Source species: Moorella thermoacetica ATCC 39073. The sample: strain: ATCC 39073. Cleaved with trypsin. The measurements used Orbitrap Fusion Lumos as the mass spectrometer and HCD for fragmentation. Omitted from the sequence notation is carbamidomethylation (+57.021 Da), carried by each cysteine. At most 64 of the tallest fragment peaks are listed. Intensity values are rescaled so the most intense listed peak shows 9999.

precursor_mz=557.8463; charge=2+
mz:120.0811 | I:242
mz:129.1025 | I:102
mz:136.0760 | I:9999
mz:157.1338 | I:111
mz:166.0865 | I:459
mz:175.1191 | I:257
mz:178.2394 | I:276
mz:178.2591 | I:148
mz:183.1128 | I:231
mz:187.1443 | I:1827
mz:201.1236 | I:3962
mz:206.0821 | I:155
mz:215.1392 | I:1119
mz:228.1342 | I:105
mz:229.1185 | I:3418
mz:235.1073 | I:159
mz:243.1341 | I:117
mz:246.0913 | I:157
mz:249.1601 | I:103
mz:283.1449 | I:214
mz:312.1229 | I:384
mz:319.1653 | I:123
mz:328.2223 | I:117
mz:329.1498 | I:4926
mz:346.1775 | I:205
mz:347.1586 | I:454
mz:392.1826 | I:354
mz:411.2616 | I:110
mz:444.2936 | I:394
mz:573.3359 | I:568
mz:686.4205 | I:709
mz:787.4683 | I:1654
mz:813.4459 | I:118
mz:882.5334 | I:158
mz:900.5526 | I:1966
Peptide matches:
* TLLTLEGLVR - near certain
Modified residues: none; Elemental formula: C50H91N13O15; Bond coverage: 6 of 9; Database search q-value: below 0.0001
Assigned peaks: y8 900.55 | a2 187.14 | y7 787.47 | b2 215.14 | y6 686.42 | y5 573.34 | y4 444.29 | y1 175.12 | y8-H2O 882.53 | b3 328.22 | b4-H2O 411.26